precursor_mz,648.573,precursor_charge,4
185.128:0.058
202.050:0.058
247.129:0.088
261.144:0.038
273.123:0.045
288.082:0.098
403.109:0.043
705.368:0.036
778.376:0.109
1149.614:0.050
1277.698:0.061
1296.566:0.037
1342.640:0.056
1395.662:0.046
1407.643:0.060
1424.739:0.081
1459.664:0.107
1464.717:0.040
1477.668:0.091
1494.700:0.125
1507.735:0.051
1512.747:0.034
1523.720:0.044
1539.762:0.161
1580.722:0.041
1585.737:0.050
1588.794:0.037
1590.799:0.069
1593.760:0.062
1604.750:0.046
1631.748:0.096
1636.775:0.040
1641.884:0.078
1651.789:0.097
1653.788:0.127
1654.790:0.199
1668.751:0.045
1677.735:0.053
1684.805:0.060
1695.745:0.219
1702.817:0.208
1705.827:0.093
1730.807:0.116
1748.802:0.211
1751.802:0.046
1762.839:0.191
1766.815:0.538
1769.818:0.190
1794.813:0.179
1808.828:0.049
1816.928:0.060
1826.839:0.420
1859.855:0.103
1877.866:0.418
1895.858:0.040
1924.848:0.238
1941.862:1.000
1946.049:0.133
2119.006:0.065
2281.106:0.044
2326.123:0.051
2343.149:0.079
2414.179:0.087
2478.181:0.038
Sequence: LAQTTRTAYGPNGM(+15.99)NKM(+15.99)VINHLE
Confidence in the match: uncertain
Other contenders: none
Annotated peaks: b2 185.128, y2 261.144, y13-CH4SO 1464.717, y14 1585.737, y15-CH4SO 1684.805, b16-H2O 1702.817, y15-H2O 1730.807, y15 1748.802, y21-CH4SO 2343.149, y22-CH4SO 2414.179, y22 2478.181

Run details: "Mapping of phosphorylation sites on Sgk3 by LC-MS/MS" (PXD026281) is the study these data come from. This sample is of Homo sapiens origin. The sample: strain: HEK 293T cells (expression host); material: purified recombinant Sgk3 protein; extract: GluC digest. enzyme=Glu-C. Tandem mass spectra were obtained on Q Exactive. Fragment m/z values are singly charged equivalents where a charge could be assigned, and as recorded otherwise.